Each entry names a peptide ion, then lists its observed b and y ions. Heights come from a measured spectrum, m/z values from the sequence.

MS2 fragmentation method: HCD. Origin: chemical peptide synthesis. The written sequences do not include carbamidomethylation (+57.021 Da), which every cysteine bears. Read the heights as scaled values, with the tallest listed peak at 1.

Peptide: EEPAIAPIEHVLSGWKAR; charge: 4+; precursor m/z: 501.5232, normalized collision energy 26
175.12:0.04 y1
246.16:0.03 y2
259.09:0.27 b2
280.67:0.01 y4^2
351.87:0.07 y9^3
352.70:0.01 y6^2
374.25:0.03 y3
394.88:0.02 y10^3
409.24:0.05 y7^2
427.18:0.01 b4
432.58:0.01 y11^3
458.77:0.07 y8^2
464.93:0.64 y12^3
488.61:0.68 y13^3
526.30:0.10 y14^3
527.30:0.19 y9^2
540.27:0.01 b5
549.98:0.10 y15^3
560.33:0.01 y4
582.33:1.00 y16^3
591.82:0.14 y10^2
610.32:0.03 b17^3
617.35:0.05 y5
625.35:0.01 y17^3
648.36:0.12 y11^2
696.89:0.72 y12^2
704.38:0.09 y6
732.41:0.43 y13^2
788.95:0.30 y14^2
817.47:0.11 y7
824.47:0.17 y15^2
916.54:0.04 y8
1182.64:0.01 y10

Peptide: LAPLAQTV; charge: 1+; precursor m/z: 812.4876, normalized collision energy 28
118.09:0.02 y1
185.13:0.01 b2
219.13:0.03 y2
282.18:0.29 b3
347.19:0.09 y3
395.27:0.11 b4
418.23:0.04 y4
466.30:0.19 b5
531.31:0.01 y5
594.36:0.16 b6
628.37:1.00 y6
695.41:0.08 b7
699.40:0.03 y7

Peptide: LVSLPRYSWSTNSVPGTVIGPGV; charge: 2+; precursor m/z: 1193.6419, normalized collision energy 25
272.16:0.20 y3
329.18:0.28 y4
442.27:0.18 y5
541.33:0.04 y6
796.46:1.00 y9
895.52:0.02 y10
916.53:0.01 b8
923.48:0.03 b17^2
973.01:0.03 b18^2
987.51:0.02 y19^2
1029.55:0.05 b19^2
1058.07:0.04 b20^2
1087.57:0.01 y21^2
1102.60:0.04 b9
1189.64:0.02 b10
1404.73:0.01 b12
1491.76:0.02 b13
1590.83:0.45 b14

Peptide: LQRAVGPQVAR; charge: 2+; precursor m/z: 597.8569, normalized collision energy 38
175.12:1.00 y1
242.15:0.33 b2
246.16:0.15 y2
285.67:0.03 y5^2
313.19:0.02 b6^2
314.18:0.02 y6^2
345.22:0.08 y3
361.72:0.09 b7^2
363.72:0.02 y7^2
398.25:0.31 b3
425.75:0.31 b8^2
469.29:0.13 b4
473.28:0.03 y4
475.28:0.08 b9^2
477.29:0.19 y9^2
510.80:0.01 b10^2
541.31:0.13 y10^2
568.36:0.26 b5
570.34:0.27 y5
625.38:0.33 b6
627.36:0.96 y6
722.43:0.03 b7
726.43:0.46 y7
797.46:0.79 y8
850.49:0.46 b8
949.56:0.15 b9
953.56:0.02 y9
1020.59:0.17 b10

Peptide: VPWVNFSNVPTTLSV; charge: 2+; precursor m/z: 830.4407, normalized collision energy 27
118.09:0.02 y1
197.13:0.02 b2
205.12:0.19 y2
318.20:0.04 y3
383.21:0.05 b3
419.25:0.03 y4
596.32:0.03 b5
617.35:0.36 y6
716.42:0.02 y7
743.39:0.05 b6
944.46:0.22 b8
1043.53:1.00 b9
1241.63:0.05 b11
1342.68:0.04 b12
1455.76:0.02 b13

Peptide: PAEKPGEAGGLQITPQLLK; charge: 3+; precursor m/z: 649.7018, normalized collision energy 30
147.11:0.33 y1
169.10:0.28 b2
260.20:0.09 y2
298.14:0.18 b3
299.70:0.10 y5^2
350.22:0.08 y6^2
373.28:0.09 y3
390.70:0.05 b8^2
426.23:0.20 b4
447.72:0.38 b10^2
470.79:0.09 y8^2
504.26:0.41 b11^2
568.29:0.79 b12^2
598.39:0.94 y5
624.83:0.11 b13^2
699.44:0.92 y6
709.35:0.17 b7
761.44:0.15 y15^2
780.39:0.13 b8
812.52:1.00 y7
837.41:0.12 b9
894.43:0.46 b10
925.52:0.27 y18^2
940.58:0.51 y8
1007.52:0.49 b11
1135.57:0.22 b12

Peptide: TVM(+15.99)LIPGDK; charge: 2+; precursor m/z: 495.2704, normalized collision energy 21
147.11:0.04 y1
201.12:0.42 b2
348.16:0.11 b3
395.21:0.36 y7^2
416.21:0.34 y4
444.75:0.07 y8^2
461.24:0.10 b4
529.30:0.09 y5
574.33:0.09 b5
642.38:0.16 y6
789.42:1.00 y7

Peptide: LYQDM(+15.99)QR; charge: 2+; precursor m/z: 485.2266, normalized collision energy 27
175.12:0.10 y1
277.15:0.28 b2
347.15:0.09 y5^2
428.68:0.22 y6^2
565.24:0.39 y4
693.30:1.00 y5
856.36:0.27 y6

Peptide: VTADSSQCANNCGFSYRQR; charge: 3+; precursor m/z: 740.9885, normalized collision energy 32
175.12:0.16 y1
201.12:0.38 b2
387.19:0.05 b4
561.25:0.06 b6
594.27:0.07 y9^2
651.29:0.11 y10^2
686.81:0.27 y11^2
766.83:0.33 y12^2
830.86:0.26 y13^2
874.37:0.45 y14^2
917.89:0.69 y15^2
975.40:0.59 y16^2
1010.92:1.00 y17^2
1061.44:0.47 y18^2

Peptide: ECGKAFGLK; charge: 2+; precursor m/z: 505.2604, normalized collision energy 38
147.11:1.00 y1
260.20:0.16 y2
290.08:0.08 b2
317.22:0.26 y3
440.74:0.34 y8^2
464.29:0.24 y4
535.32:0.49 y5
720.44:0.51 y7

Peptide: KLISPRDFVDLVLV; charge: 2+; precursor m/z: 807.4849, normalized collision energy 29
118.09:0.01 y1
231.17:0.25 y2
242.19:0.03 b2
330.24:0.02 y3
355.27:0.03 b3
405.75:0.01 b7^2
442.30:0.01 b4
443.32:0.01 y4
528.81:0.02 b9^2
586.33:0.32 b10^2
586.84:0.10 y10^2
642.87:0.87 b11^2
692.40:1.00 b12^2
695.46:0.01 b6
748.95:0.39 b13^2
810.48:0.02 b7
957.55:0.01 b8
1056.62:0.03 b9
1171.65:0.06 b10
1172.67:0.03 y10
1259.70:0.02 y11
1284.73:0.08 b11
1372.78:0.02 y12
1383.80:0.09 b12
1485.87:0.01 y13